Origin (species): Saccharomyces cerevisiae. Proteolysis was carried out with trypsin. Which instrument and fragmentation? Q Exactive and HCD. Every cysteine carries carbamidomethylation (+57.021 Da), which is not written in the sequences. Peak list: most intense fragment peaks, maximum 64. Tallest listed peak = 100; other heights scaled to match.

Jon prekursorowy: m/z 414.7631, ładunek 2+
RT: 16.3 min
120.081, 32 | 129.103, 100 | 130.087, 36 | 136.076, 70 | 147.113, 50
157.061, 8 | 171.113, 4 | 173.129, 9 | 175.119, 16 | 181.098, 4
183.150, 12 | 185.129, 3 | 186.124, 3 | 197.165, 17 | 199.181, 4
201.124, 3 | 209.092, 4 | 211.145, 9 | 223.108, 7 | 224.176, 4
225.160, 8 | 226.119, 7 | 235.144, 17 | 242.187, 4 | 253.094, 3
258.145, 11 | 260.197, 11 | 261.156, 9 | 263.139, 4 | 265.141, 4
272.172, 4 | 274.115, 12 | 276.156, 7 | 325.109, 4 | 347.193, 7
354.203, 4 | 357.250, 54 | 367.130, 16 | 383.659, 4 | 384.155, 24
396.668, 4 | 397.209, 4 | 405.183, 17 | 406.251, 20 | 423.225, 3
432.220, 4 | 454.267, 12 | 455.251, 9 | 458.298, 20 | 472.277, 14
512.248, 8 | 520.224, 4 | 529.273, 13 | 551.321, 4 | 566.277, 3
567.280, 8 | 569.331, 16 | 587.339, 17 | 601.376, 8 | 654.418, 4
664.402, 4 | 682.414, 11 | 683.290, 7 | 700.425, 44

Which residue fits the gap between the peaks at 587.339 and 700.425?
The step is 113.086; leucine or isoleucine (L/I) has residue mass 113.084 and matches it.

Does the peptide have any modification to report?
None.

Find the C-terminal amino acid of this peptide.
Lysine [K].

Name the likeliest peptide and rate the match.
{"KLETPLK": "99%"}

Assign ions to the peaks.
129.103 [y1-H2O]; 357.250 [y3]; 147.113 [y1]; 700.425 [y6]; 130.087 [y1-NH3]; 458.298 [y4]; 406.251 [precursor-NH3++]; 587.339 [y5]; 569.331 [b5]; 472.277 [b4]; 454.267 [b4-H2O]; 682.414 [b6]; 260.197 [y2]; 455.251 [b4-NH3]; 225.160 [b2-NH3]; 551.321 [b5-H2O]; 654.418 [a6]; 242.187 [b2]; 224.176 [b2-H2O]; 354.203 [b3-NH3]; 664.402 [b6-H2O]

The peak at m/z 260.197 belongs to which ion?
The peak at m/z 260.197 is assigned to y2, which represents the last 2 residues (LK), charge 1+.